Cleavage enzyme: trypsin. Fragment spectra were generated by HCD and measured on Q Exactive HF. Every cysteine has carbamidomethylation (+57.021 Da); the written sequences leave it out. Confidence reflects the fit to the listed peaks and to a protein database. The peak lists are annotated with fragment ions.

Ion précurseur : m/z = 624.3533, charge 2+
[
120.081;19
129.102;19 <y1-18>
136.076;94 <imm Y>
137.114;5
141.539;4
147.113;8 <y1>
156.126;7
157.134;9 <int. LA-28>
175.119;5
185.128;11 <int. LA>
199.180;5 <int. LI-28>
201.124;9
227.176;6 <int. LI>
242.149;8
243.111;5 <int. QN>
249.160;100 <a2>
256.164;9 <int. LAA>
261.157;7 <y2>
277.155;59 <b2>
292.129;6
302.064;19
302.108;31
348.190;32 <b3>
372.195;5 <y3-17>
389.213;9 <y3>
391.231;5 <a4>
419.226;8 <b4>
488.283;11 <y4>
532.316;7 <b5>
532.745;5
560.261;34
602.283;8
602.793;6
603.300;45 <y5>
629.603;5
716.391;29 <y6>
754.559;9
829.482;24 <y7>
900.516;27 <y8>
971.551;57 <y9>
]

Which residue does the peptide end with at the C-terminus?
K, lysine.

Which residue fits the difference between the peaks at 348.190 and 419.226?
Gap: 71.036 | Match: alanine (A) | Residue mass: 71.037

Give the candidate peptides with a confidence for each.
{"YLAALIDVQNK": "firm, 99%"}

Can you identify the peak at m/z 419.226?
The ion b4 gives the peak at m/z 419.226; it corresponds to the first 4 residues (YLAA), charge 1+.